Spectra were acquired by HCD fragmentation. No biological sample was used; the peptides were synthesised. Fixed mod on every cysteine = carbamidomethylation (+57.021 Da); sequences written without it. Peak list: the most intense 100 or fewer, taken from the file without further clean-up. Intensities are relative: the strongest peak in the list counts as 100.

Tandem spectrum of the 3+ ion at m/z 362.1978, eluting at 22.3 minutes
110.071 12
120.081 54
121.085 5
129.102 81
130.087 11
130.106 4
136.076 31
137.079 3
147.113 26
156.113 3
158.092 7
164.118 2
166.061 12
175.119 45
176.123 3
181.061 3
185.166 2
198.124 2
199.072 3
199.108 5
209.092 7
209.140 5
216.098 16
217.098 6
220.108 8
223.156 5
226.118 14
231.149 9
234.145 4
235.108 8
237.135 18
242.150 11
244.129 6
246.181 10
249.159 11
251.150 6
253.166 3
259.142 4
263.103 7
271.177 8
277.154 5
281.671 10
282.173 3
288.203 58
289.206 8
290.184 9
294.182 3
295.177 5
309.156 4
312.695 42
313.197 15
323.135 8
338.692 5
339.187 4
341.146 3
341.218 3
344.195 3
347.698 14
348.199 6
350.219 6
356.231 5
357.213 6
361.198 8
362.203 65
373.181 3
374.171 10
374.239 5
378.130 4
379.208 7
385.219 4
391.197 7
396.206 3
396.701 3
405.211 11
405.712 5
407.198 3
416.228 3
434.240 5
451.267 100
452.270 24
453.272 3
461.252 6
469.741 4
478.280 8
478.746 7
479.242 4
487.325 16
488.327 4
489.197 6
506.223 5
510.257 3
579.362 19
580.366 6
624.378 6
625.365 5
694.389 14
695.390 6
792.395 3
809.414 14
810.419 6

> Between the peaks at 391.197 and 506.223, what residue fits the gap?
The distance between the peaks is 115.026, which fits the residue mass of aspartate (D), 115.027.

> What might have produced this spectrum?
KFDDKYLR (confident)

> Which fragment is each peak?
175.119 y1, 288.203 y2, 451.267 y3, 579.362 y4, 290.184 y4(2+), 694.389 y5, 347.698 y5(2+), 809.414 y6, 405.211 y6(2+), 478.746 y7(2+), 391.197 b3, 506.223 b4, 158.092 y1-NH3, 271.177 y2-NH3, 434.240 y3-NH3, 281.671 y4-NH3(2+), 338.692 y5-H2O(2+), 339.187 y5-NH3(2+), 792.395 y6-NH3, 396.206 y6-H2O(2+), 396.701 y6-NH3(2+), 469.741 y7-H2O(2+), 259.142 b2-NH3, 374.171 b3-NH3, 489.197 b4-NH3, 235.108 internal FD-CO, 244.129 internal DK, 249.159 internal YL-CO, 263.103 internal FD, 277.154 internal YL, 378.130 internal FDD, 120.081 Imm-F, 136.076 Imm-Y, 121.085 Imm-F 13C, 137.079 Imm-Y 13C, 176.123 y1 13C, 282.173 y4-NH3(2+) 13C, 289.206 y2 13C, 348.199 y5(2+) 13C, 405.712 y6(2+) 13C, 452.270 y3 13C, 453.272 y3 13C2, 580.366 y4 13C, 695.390 y5 13C, 810.419 y6 13C

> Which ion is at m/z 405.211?
That peak, m/z 405.211, is y6(2+): the last 6 residues (DDKYLR), charge 2+.